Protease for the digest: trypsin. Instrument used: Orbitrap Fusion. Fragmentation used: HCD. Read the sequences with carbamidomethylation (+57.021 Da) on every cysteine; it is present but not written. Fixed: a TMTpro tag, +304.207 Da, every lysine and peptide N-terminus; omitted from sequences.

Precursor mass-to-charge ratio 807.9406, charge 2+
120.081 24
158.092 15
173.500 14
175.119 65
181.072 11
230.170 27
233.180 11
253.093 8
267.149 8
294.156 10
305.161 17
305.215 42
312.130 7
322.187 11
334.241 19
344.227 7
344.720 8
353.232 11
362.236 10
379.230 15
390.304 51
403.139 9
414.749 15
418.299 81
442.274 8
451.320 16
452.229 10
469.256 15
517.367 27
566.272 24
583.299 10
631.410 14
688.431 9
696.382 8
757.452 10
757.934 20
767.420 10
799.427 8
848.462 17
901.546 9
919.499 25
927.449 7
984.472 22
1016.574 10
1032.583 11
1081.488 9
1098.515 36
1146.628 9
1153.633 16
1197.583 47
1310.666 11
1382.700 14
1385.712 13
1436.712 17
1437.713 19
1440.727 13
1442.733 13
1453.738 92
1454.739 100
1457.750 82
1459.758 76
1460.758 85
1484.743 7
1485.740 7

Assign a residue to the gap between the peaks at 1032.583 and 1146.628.
A gap of 114.045 fits asparagine (N), residue mass 114.043.

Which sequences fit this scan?
1. LVNGCALNFFR, 99%

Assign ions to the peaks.
y1 175.119, y2 322.187, y3 469.256, y4 583.299, y5 696.382, y6 767.420, y7 927.449, y8 984.472, y9 1098.515, y10 1197.583, b1 418.299, b2 517.367, b3 631.410, b4 688.431, b5 848.462, b6 919.499, b7 1032.583, b8 1146.628, y1-NH3 158.092, y2-NH3 305.161, y3-NH3 452.229, y4-NH3 566.272, y9-NH3 1081.488, a1 390.304, precursor-NH3++ 799.427, int(NGCA) 403.139, immonium F 120.081, intact tag 305.215

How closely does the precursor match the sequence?
The calculated value is m/z 807.9409, and the resulting error is -0.4 ppm.